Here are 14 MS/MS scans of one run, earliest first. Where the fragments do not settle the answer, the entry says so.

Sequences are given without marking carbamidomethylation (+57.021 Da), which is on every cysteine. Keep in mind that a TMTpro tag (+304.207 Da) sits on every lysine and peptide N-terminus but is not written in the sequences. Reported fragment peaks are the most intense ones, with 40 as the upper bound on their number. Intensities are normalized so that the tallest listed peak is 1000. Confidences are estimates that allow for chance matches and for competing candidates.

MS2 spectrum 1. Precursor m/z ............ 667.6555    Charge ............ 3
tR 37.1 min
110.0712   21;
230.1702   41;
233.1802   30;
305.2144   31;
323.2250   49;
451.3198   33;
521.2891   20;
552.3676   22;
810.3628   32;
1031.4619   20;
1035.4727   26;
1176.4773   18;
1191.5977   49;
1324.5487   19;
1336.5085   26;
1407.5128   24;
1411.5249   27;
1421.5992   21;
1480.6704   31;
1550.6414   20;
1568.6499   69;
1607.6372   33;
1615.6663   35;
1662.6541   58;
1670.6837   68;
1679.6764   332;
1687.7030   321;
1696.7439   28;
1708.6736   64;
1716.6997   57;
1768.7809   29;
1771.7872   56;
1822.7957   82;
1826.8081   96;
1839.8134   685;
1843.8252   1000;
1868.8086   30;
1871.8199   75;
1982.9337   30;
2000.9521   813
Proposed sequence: SECESQECITK and a sodium ion in place of a proton (+21.982 Da), position not fixed by the fragments, probability 0.40
Peak annotations: tag ion 305.2144 | y1 451.3198 | b2 521.2891 | y2 552.3676 | b4 810.3628 | b7 1176.4773 | y7 1191.5977 | b8 1336.5085 | y9 1480.6704 | b10 1550.6414 | p 2000.9521

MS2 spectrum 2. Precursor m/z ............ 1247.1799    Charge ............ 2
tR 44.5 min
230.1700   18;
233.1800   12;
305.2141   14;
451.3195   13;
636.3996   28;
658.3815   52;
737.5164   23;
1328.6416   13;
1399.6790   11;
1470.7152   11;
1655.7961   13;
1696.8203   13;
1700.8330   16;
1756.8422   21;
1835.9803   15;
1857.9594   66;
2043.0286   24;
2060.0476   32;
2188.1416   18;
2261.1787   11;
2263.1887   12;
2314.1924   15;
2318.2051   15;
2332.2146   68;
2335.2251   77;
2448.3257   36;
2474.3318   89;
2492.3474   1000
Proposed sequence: KTGQAAGFSYTDANK with a sodium ion in place of a proton (+21.982 Da) (unlocalised), probability 0.40
Peak annotations: tag ion 305.2141 | y1 451.3195 | y3 636.3996 | b1 737.5164 | y9 1328.6416 | y10 1399.6790 | y11 1470.7152 | y13 1655.7961 | y14 1756.8422 | b12 1857.9594 | b14 2043.0286

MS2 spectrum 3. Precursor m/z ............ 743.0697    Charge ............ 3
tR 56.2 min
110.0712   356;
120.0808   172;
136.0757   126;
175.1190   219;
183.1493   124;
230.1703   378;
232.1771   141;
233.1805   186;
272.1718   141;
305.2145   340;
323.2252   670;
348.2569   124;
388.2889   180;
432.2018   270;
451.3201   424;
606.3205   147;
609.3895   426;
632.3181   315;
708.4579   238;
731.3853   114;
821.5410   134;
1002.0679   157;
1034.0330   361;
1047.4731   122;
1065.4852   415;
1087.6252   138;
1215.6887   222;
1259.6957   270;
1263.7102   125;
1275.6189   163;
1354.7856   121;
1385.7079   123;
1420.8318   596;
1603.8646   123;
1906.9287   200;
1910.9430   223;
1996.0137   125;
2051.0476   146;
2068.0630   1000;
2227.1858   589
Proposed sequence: none found

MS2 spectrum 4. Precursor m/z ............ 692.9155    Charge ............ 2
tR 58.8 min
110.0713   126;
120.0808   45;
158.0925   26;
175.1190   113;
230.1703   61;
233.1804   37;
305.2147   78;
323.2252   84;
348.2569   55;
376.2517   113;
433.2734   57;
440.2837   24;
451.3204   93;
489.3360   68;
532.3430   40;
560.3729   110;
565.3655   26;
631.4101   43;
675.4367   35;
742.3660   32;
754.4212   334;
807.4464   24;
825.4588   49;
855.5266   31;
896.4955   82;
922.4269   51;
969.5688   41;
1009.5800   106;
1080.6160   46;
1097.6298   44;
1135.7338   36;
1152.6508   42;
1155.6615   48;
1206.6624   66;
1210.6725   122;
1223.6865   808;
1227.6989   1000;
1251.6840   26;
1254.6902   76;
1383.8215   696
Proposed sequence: ALAAE(-18.01)LNQLR, probability 0.85
Peak annotations: y1-17 158.0925 | y1 175.1190 | tag ion 305.2147 | a1 348.2569 | b1 376.2517 | b2 489.3360 | b3 560.3729 | b4 631.4101 | y6 754.4212 | y7-18 807.4464 | y7 825.4588 | b6 855.5266 | y8 896.4955 | b7 969.5688 | y9 1009.5800 | b8 1097.6298

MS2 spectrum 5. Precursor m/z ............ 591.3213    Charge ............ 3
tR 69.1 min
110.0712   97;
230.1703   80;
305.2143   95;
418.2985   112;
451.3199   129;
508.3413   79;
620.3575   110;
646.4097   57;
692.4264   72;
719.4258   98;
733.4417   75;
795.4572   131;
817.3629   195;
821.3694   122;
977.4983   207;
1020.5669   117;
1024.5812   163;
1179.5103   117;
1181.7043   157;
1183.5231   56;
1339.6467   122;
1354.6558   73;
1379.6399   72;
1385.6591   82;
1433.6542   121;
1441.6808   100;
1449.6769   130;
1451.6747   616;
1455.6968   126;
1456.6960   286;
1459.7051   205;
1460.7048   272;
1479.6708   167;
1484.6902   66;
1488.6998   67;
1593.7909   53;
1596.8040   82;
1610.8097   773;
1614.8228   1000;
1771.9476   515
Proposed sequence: unidentified

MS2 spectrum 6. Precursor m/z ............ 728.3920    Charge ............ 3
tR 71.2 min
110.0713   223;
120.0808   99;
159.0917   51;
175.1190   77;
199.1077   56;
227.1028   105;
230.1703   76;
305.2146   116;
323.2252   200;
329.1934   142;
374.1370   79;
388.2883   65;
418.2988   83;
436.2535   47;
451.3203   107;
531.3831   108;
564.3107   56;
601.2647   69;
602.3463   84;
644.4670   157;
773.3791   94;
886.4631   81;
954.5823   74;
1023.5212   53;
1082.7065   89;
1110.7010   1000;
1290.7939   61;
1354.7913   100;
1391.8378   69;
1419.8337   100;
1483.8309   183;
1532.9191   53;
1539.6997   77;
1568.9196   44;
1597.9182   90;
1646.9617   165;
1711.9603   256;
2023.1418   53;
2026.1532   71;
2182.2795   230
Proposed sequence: LLLP(+15.99)GWCHLTVEDGPR, probability 0.50; or LLLPGW(+15.99)CHLTVEDGPR, probability 0.25
Peak annotations (first sequence): immonium H 110.0713 | immonium W 159.0917 | y1 175.1190 | tag ion 305.2146 | y3 329.1934 | b1 418.2988 | b2 531.3831 | b3 644.4670 | y7 773.3791 | y8 886.4631 | y9 1023.5212 | y13 1539.6997

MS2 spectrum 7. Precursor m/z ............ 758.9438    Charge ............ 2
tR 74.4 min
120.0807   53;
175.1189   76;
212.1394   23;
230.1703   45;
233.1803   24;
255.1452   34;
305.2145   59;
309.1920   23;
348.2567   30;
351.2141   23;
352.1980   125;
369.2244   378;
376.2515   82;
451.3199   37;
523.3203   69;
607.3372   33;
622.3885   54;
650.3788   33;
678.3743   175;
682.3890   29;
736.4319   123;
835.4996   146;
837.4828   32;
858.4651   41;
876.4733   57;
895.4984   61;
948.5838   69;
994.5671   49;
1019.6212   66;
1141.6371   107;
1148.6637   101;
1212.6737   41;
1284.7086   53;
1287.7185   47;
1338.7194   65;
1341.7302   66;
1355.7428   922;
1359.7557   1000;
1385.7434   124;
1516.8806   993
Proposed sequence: AFVNVLAEPPR, probability 0.99
Peak annotations: immonium F 120.0807 | y1 175.1189 | y2-17 255.1452 | tag ion 305.2145 | a1 348.2567 | y3-18 351.2141 | y3-17 352.1980 | y3 369.2244 | b1 376.2515 | b2 523.3203 | b3 622.3885 | y6 682.3890 | b4 736.4319 | b5 835.4996 | y8 895.4984 | b6 948.5838 | y9 994.5671 | b7 1019.6212 | y10 1141.6371 | b8 1148.6637 | p 1516.8806

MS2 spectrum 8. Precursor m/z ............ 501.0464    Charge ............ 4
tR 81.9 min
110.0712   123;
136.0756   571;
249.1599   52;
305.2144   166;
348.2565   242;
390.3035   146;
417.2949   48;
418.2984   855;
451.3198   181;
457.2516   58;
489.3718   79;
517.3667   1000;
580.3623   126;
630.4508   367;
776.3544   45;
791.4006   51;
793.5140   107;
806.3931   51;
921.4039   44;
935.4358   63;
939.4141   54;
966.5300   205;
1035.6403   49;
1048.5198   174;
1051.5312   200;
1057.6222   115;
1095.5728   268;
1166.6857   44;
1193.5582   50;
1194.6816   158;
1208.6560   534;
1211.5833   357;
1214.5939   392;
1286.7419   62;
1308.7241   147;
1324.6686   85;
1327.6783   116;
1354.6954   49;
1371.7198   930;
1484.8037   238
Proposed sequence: LVIYLEHNLEK with a sodium ion in place of a proton (+21.982 Da) (unlocalised), probability 0.90
Peak annotations: immonium H 110.0712 | immonium Y 136.0756 | tag ion 305.2144 | a1 390.3035 | b1 418.2984 | y1 451.3198 | a2 489.3718 | b2 517.3667 | y2 580.3623 | b3 630.4508 | b4 793.5140 | b6 1057.6222 | y6 1095.5728 | a7 1166.6857 | b7 1194.6816 | y7 1208.6560 | b8 1308.7241 | y8-17 1354.6954 | y8 1371.7198 | y9 1484.8037

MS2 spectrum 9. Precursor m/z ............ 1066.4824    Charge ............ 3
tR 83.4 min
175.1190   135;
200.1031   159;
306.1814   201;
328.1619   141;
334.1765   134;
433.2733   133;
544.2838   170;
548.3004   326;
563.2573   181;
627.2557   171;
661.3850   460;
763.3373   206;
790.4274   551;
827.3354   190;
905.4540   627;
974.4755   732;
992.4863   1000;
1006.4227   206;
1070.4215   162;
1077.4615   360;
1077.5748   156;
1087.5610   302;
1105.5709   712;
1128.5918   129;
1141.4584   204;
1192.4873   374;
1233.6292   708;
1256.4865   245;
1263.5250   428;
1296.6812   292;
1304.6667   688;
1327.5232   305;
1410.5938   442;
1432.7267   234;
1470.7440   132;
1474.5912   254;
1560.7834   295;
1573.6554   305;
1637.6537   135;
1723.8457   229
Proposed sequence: QDLEDSLQAQQYFADANEAESW(+31.99)M(+15.99)R, probability 0.90
Peak annotations: y1 175.1190 | int QA 200.1031 | int QAQ 328.1619 | b1 433.2733 | b2 548.3004 | y4-64 563.2573 | y4 627.2557 | b3 661.3850 | y6-64 763.3373 | b4 790.4274 | y6 827.3354 | b5 905.4540 | b6-18 974.4755 | b6 992.4863 | y8-64 1006.4227 | y8 1070.4215 | y9-64 1077.4615 | a7 1077.5748 | b7-18 1087.5610 | b7 1105.5709 | y9 1141.4584 | y10-64 1192.4873 | b8 1233.6292 | y10 1256.4865 | y11-64 1263.5250 | b9 1304.6667 | y11 1327.5232 | y12-64 1410.5938 | b10 1432.7267 | y12 1474.5912 | b11 1560.7834 | y13-64 1573.6554 | y13 1637.6537 | b12 1723.8457

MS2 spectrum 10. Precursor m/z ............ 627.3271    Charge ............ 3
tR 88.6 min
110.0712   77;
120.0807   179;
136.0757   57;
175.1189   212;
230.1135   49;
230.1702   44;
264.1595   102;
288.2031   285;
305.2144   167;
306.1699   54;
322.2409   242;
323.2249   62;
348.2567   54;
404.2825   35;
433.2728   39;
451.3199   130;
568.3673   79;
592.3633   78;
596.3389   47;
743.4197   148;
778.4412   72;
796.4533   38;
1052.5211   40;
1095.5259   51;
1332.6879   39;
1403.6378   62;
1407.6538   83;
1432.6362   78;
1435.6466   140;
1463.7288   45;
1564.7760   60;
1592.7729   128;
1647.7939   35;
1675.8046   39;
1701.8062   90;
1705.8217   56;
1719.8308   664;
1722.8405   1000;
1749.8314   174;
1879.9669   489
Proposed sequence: no confident match

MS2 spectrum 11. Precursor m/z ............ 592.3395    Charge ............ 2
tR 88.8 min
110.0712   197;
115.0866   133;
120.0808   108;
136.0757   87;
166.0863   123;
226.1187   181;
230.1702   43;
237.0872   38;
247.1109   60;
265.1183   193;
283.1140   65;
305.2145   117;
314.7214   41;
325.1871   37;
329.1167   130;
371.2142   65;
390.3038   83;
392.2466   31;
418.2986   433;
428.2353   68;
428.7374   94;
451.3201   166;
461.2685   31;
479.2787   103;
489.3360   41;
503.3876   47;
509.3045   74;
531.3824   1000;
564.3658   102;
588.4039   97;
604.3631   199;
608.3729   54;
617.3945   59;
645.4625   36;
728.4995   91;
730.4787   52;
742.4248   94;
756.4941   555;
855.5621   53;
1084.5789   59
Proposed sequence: LLPQVM(+15.99)Y, probability 0.95
Peak annotations: immonium Y 136.0757 | int PQ 226.1187 | int VM(+15.99) 247.1109 | y2-64 265.1183 | tag ion 305.2145 | int PQV 325.1871 | y2 329.1167 | a1 390.3038 | b1 418.2986 | a2 503.3876 | b2 531.3824 | a4 728.4995 | b4 756.4941 | b5 855.5621

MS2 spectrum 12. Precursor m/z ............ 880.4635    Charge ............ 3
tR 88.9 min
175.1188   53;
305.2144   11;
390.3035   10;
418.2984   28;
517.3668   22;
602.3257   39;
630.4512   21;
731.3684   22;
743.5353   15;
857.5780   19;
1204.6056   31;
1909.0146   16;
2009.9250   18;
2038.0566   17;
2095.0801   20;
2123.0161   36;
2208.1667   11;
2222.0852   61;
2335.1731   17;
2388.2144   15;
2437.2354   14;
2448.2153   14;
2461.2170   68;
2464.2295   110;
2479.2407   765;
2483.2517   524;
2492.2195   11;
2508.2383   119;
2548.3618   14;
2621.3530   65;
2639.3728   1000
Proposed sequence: LVLLNLQGNSLCQEEGIQER, carrying a sodium ion in place of a proton (+21.982 Da) at an undetermined site, probability 0.40
Peak annotations: y1 175.1188 | tag ion 305.2144 | a1 390.3035 | b1 418.2984 | b2 517.3668 | y5 602.3257 | b3 630.4512 | y6 731.3684 | b4 743.5353 | b5 857.5780 | b14 1909.0146 | y17 2009.9250 | b15 2038.0566 | b16 2095.0801 | y18 2123.0161 | b17 2208.1667 | y19 2222.0852 | p 2639.3728

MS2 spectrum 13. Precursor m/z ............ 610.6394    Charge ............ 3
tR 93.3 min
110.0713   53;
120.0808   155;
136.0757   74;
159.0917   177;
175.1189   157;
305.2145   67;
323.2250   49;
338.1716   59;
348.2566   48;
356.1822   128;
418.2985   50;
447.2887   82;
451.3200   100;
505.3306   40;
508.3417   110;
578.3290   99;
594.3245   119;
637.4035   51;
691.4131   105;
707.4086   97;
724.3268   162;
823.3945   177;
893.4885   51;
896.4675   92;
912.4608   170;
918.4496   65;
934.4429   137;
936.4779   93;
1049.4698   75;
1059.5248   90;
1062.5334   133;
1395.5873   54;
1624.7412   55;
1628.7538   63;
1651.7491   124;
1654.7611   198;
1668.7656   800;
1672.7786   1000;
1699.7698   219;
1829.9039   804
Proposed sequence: LSFEDFVTMTASR with a sodium ion in place of a proton (+21.982 Da); the site is not settled, probability 0.40
Peak annotations: immonium F 120.0808 | y1 175.1189 | tag ion 305.2145 | b1 418.2985 | b2 505.3306 | y8 912.4608 | b5 918.4496 | y9 1049.4698 | y12-17 1395.5873 | p 1829.9039

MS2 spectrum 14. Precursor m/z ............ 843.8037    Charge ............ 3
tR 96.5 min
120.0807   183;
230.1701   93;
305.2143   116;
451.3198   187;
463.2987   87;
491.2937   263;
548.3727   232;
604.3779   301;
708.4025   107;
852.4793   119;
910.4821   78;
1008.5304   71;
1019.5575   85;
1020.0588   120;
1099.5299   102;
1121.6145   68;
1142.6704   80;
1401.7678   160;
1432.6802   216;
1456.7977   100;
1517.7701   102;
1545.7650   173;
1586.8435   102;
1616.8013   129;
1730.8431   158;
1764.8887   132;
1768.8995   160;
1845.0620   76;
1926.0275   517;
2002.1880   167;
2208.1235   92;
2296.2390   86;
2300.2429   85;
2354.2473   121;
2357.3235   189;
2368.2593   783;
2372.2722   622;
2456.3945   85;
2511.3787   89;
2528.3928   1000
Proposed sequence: WLPLEANPEVTNQFLK and a sodium ion in place of a proton (+21.982 Da), position not fixed by the fragments, probability 0.40
Peak annotations: immonium F 120.0807 | tag ion 305.2143 | y1 451.3198 | a1 463.2987 | b1 491.2937 | b2 604.3779 | y15^2 1020.0588 | y9 1401.7678 | y11 1586.8435 | y14 1926.0275

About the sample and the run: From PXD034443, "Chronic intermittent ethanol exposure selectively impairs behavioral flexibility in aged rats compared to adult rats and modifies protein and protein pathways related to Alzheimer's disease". Species of origin: Rattus norvegicus. The sample: material: hippocampus; time: aged (70 weeks old at start); tmt mix: ethanol gavage and water gavage rats; fraction: 12. Proteolysis was carried out with trypsin. Mass spectrometer used: Q Exactive HF.